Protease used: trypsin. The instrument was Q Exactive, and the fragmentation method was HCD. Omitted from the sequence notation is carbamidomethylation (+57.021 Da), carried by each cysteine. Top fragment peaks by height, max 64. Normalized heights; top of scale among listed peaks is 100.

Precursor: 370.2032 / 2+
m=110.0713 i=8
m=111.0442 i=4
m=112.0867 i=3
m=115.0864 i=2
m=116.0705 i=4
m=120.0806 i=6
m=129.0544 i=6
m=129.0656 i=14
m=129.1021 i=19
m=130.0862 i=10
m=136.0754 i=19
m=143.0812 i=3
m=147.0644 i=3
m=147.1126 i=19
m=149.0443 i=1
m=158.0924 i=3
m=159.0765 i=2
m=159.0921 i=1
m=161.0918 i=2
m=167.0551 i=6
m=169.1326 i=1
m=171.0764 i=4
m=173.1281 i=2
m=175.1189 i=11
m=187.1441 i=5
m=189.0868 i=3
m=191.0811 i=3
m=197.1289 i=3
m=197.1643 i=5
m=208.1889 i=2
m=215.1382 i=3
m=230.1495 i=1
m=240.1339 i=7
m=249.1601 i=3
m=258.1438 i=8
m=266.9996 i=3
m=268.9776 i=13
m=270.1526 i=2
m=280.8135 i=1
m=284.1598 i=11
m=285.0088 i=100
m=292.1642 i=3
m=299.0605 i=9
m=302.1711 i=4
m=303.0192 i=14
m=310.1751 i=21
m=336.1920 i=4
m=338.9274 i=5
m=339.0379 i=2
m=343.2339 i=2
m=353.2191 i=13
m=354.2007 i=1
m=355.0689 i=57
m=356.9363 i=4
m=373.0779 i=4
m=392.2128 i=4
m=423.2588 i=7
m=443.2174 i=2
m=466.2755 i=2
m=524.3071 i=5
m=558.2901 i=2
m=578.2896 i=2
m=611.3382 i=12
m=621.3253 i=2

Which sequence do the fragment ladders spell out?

The neutral mass of the precursor (m/z 370.2032, 2+) is 738.392 Da.

For the y series, read from the C-terminus and start from water plus a proton (19.018):
y1 147.1126: +128.0948 = K
y2 310.1751: +163.0625 = Y
y3 423.2588: +113.0837 = L/I
y4 524.3071: +101.0483 = T
y5 611.3382: +87.0311 = S
How far from the last y ion to MH+? 128.06 = maybe Q, or A + G; order not shown

What the steps support is <128.06>STLYK; they leave the rest open. Each L may be isoleucine.

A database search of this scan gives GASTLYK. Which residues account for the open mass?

The gap of 128.06 is GA, calculated 128.059.
The peptide's calculated mass is 738.391 Da.

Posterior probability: 99%
Fragment ions: 129.07 is b(2), 129.10 is y(1)-H2O, 130.09 is y(1)-NH3, 136.08 is imm. Y, 147.11 is y(1), 284.16 is int(STL-H2O), 292.16 is y(2)-H2O, 302.17 is int(STL), 310.18 is y(2), 423.26 is y(3), 524.31 is y(4), 611.34 is y(5)